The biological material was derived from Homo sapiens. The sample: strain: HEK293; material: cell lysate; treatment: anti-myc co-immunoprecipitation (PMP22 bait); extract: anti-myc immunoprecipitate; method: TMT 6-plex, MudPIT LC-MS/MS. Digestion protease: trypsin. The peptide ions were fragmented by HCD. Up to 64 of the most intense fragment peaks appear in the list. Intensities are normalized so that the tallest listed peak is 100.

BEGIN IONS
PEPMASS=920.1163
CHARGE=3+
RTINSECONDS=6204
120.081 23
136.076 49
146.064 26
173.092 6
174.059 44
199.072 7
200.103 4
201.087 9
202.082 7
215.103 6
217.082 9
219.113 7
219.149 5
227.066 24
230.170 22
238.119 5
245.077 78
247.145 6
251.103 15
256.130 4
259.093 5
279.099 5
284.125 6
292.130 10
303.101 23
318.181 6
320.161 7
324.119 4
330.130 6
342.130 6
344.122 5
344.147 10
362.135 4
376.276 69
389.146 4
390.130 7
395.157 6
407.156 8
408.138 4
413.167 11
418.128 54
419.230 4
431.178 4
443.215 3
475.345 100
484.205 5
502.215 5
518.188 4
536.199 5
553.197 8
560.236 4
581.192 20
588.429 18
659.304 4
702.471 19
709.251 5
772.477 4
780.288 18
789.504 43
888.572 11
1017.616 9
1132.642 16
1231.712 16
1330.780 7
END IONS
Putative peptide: [Acetyl]-MEDYQAAEETAFVVDEVSNIVK[TMT6plex] - 0.99
Modifications: acetylation on the N-terminus and a TMT 6/10/11-plex tag on K22; Formula: C118[13C]4H189N26[15N]O43S; Theoretical neutral mass: 2757.3258 Da; Precursor error: +0.5 ppm; Explained intensity: 91%; Cleavages seen: 16 of 21; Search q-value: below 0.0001; Protein match: Dynein light chain Tctex-type 1 (DYNLT1, P63172); Organism: Homo sapiens; Measured neutral mass: 2757.327 Da
Peak assignments:
y2: 475.345
ED internal: 245.077
y1: 376.276
b3: 418.128
immonium Y: 136.076
b1: 174.059
y5: 789.504
a1: 146.064
ED-H2O internal: 227.066
immonium F: 120.081
b2: 303.101
cleaved tag: 230.170
b4: 581.192
y4: 702.471
y3: 588.429
b6: 780.288
y8: 1132.642
y9: 1231.712
DY-CO internal: 251.103
y6: 888.572
YQ internal: 292.130
VDE internal: 344.147
y7: 1017.616
AE internal: 201.087
ED-CO internal: 217.082
DYQ internal: 407.156
a4: 553.197
TAF internal: 320.161
SN internal: 202.082
a3: 390.130
AF internal: 219.113
y10: 1330.780
FV internal: 247.145
VD internal: 215.103
AEE internal: 330.130
TA internal: 173.092
AFV internal: 318.181
DY internal: 279.099
EDYQ internal: 536.199
b5: 709.251
FV-CO internal: 219.149
EE internal: 259.093
y5-NH3: 772.477
QA internal: 200.103
EDY internal: 408.138
TAFV internal: 419.230
AEET internal: 431.178
VVDE internal: 443.215